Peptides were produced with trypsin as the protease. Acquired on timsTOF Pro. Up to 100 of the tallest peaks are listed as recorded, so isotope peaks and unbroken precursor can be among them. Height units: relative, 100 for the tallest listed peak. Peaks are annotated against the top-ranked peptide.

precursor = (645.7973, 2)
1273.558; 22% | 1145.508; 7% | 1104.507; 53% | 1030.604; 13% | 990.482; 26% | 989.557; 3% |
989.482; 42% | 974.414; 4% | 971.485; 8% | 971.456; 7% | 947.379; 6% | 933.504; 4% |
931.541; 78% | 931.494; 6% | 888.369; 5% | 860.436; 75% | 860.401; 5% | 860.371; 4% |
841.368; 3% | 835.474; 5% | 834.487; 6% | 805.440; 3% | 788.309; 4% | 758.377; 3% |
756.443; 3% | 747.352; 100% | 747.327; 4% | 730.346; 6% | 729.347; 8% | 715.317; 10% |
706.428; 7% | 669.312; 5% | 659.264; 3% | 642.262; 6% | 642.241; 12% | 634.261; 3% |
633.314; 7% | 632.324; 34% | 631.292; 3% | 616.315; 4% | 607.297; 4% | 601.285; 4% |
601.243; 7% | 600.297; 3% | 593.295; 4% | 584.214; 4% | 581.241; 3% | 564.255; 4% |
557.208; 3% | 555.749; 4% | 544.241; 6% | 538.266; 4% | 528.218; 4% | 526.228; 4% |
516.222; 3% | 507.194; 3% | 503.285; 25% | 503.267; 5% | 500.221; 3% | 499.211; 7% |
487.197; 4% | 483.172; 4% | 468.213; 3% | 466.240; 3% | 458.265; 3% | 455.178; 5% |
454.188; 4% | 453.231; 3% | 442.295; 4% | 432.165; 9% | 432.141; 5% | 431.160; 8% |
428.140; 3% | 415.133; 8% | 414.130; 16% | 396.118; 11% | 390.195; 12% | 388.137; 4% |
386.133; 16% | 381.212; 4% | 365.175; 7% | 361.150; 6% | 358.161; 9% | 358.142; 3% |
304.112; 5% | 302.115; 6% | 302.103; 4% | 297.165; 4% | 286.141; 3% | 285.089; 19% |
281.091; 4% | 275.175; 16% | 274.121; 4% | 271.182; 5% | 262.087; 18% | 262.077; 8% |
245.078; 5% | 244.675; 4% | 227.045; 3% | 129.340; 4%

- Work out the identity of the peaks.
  {"747.352": "y7", "860.436": "y8", "1104.507": "y10", "989.482": "y9", "632.324": "y6", "990.482": "y9 iso1", "503.285": "y5", "275.175": "y3", "390.195": "y4", "358.161": "internal DEL", "431.160": "b3", "729.347": "y7-H2O", "971.456": "y9-H2O", "365.175": "y7-H2O^2+", "544.241": "b4", "730.346": "y7-H2O iso1", "302.115": "b2", "245.078": "internal DE", "526.228": "b4-H2O", "274.121": "a2", "788.309": "b6", "286.141": "internal IDG", "659.264": "b5"}

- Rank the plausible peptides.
  1. WDELDEIDGAK - very high, 99%
Probable second peptide in the scan: NM[Oxidation]VPQFATVIR [z=2] - b2 262.087, y6 706.428, y7 834.487, y8 931.541, y9 1030.604